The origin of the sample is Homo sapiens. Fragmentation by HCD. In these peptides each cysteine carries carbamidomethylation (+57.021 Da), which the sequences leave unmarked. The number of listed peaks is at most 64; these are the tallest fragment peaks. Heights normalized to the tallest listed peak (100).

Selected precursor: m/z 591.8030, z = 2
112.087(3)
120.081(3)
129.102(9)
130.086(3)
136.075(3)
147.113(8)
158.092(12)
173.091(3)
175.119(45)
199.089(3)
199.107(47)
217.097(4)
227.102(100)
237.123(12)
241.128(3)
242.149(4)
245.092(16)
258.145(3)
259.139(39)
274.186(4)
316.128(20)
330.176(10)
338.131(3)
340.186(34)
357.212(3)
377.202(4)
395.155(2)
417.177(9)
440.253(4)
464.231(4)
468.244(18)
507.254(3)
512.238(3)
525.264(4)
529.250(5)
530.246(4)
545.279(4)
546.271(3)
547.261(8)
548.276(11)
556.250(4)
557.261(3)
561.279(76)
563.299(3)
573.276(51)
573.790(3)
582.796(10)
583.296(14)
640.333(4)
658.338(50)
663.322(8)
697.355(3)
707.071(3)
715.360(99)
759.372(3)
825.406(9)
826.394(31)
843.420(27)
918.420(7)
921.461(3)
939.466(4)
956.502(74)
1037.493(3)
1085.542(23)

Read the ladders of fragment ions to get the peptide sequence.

With m/z 591.8030 and charge 2+, the precursor has a neutral mass of 1181.591 Da.

With water plus a proton (19.018) as the starting point, the y ladder from the C-terminus reads:
y1 147.113: +128.095 = K
y3 377.202: +230.089 = a gap consistent with E + T, or M + V
y4 464.231: +87.029 = S
y6 658.338: +194.107 = a gap consistent with P + P
y7 715.360: +57.022 = G
y8 843.420: +128.060 = Q
y9 956.502: +113.082 = L/I
y10 1085.542: +129.040 = E
MH+ exceeds the last y ion by 97.06, corresponding to P

b ladder, read from the N-terminal end, beginning with a proton (1.007):
b2 227.102: +226.095 = a gap consistent with E + P
b3 340.186: +113.084 = L/I
b4 468.244: +128.058 = Q
b5 525.264: +57.020 = G

That gives PELQG{194.107}S{230.089}K; these steps do not settle the rest. L is written for L/I.

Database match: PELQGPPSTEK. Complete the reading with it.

Gap 194.107 -> PP (194.106)
Gap 230.089 -> TE (230.090)
The peptide's calculated mass is 1181.593 Da.

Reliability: 99%
Peak labels:
129.102,y1-H2O
130.086,y1-NH3
147.113,y1
199.107,a2
227.102,b2
242.149,int LQ
258.145,y2-H2O
340.186,b3
377.202,y3
464.231,y4
468.244,b4
507.254,b5-H2O
525.264,b5
582.796,precursor-H2O++
583.296,precursor-H2O++ isotope
640.333,y6-H2O
658.338,y6
697.355,y7-H2O
715.360,y7
825.406,y8-H2O
826.394,y8-NH3
843.420,y8
956.502,y9
1085.542,y10